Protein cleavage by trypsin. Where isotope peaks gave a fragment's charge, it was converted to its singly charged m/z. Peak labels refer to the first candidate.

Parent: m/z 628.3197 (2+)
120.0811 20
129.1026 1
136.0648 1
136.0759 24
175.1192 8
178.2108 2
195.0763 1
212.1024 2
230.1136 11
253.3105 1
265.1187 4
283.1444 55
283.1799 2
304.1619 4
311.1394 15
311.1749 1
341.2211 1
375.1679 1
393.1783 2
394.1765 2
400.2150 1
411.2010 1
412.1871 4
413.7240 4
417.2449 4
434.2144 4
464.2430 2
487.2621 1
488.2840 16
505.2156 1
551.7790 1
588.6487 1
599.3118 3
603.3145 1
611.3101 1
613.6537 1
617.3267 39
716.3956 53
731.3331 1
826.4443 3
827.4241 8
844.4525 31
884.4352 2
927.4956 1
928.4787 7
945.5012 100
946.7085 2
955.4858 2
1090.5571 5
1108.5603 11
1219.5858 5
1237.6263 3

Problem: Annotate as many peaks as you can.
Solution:
945.50,y8
283.14,a2
716.40,y6
617.33,y5
844.45,y7
136.08,imm. Y
120.08,imm. F
488.28,y4
311.14,b2
230.11,int(TQ)
1108.56,y9
175.12,y1
827.42,y7-NH3
928.48,y8-NH3
1090.56,y9-H2O
417.24,y3
413.72,y7-H2O^2
412.19,b3
265.12,int(YT)
304.16,y2
826.44,y7-H2O
599.31,y5-H2O
212.10,int(TQ-H2O)
394.18,b3-H2O
393.18,int(YTQ)
927.50,y8-H2O
375.17,int(YTQ-H2O)
400.22,y3-NH3

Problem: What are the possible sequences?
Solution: FYTQVEALER
Assignment confidence: 99%

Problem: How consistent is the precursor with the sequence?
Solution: The mass error is +0.3 ppm, as the calculated m/z is 628.3195.

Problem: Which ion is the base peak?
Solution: The ion y8 gives the peak at m/z 945.5012; it corresponds to the last 8 residues (TQVEALER), charge 1+.